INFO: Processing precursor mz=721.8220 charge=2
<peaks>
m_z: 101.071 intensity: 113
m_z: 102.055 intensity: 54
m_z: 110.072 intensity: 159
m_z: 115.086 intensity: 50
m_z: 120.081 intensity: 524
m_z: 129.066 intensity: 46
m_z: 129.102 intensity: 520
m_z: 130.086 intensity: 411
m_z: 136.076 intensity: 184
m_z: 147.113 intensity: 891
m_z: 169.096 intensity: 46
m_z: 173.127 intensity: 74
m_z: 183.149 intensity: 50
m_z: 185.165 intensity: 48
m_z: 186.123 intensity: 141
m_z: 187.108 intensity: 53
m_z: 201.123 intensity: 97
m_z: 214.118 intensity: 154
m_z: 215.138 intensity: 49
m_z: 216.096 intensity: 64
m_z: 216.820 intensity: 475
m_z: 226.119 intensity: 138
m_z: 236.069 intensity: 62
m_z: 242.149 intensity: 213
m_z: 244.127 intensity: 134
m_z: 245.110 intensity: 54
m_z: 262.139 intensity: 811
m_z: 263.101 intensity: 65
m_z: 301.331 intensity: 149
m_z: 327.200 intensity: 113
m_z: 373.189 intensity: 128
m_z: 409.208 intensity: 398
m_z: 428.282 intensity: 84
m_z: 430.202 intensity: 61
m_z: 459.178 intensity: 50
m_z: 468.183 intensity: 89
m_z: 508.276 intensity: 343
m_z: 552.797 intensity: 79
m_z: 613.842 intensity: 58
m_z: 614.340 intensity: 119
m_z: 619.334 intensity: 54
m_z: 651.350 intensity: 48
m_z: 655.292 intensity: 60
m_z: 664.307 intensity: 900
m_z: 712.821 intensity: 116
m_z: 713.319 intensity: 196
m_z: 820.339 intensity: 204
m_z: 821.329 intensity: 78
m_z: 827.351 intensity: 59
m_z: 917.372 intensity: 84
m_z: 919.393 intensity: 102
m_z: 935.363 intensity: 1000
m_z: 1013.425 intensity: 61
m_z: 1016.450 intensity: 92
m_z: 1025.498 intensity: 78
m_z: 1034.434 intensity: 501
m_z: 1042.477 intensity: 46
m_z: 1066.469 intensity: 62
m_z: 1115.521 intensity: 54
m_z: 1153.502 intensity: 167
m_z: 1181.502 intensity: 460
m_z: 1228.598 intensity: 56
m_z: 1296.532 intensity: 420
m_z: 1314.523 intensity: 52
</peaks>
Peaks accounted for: 147.113 [y1]; 262.139 [y2]; 409.208 [y3]; 508.276 [y4]; 827.351 [y7]; 1013.425 [y8]; 664.307 [y11++]; 430.202 [b4]; 820.339 [b7]; 935.363 [b8]; 468.183 [b8++]; 1034.434 [b9]; 1181.502 [b10]; 1296.532 [b11]; 129.102 [y1-H2O]; 130.086 [y1-NH3]; 244.127 [y2-H2O]; 245.110 [y2-NH3]; 459.178 [b8-H2O++]; 1153.502 [a10]; 712.821 [p-H2O++]; 263.101 [internal FD]; 120.081 [imm F]; 713.319 [p-H2O++ 13C]
Match: DGTRWCTDVFDK (99%)
Theoretical neutral mass: 1441.6296 Da
Explained intensity: 69%
Bond coverage: 8 of 11
Organism: Mus musculus
Observed mass: 1441.629 Da
Order taken from the database: G2-R4, C6-T7

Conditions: Organism(s): Mus musculus. The sample: strain: C57BL/10J; extract: SDS lysate, MED FASP LysC and trypsin digest. Protein digestion was performed with trypsin. Instrument: Q Exactive HF (fragmentation by HCD).